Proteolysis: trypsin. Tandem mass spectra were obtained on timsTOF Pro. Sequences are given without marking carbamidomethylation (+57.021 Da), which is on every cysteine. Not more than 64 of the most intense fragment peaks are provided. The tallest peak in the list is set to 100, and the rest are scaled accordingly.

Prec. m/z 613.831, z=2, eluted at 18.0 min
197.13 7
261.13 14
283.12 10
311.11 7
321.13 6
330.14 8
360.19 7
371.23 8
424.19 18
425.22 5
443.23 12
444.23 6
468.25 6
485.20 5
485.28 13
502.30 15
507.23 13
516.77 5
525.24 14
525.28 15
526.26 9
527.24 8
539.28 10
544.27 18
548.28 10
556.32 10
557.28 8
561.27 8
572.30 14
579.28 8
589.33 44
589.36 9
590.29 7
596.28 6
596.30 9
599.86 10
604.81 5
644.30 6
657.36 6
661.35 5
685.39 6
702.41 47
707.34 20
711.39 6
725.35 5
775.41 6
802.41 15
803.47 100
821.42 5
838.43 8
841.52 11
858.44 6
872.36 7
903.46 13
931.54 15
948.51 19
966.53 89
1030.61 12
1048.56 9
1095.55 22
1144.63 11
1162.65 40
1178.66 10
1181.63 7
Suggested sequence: LM(+15.99)YTLSNQIK (almost certain)
Formula: C54H91N13O17S
Calculated mass: 1225.6377 Da
Share of listed intensity explained: 62%
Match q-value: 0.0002
Order not fixed by the main ion series: N7-K10
Peak annotations: y7 = 803.47; y8 = 966.53; y6 = 702.41; y5 = 589.33; y9-H2O = 1095.55; b6-H2O = 707.34; y8-H2O = 948.51; b3 = 424.19; y9-CH4SO++ = 525.28; y4 = 502.30; b2 = 261.13; y5-NH3 = 572.30; b4 = 525.24; b8-CH4SO = 903.46; b4-H2O = 507.23; y4-NH3 = 485.28; int(LSNQ) = 443.23; y9-H2O++ = 548.28; y9++ = 557.28; int(SNQ) = 330.14; y3-NH3 = 371.23; int(M(+15.99)Y) = 311.11; b3-CH4SO = 360.19; b7-CH4SO = 775.41; y6-NH3 = 685.39; precursor-H2O++ = 604.81; b6 = 725.35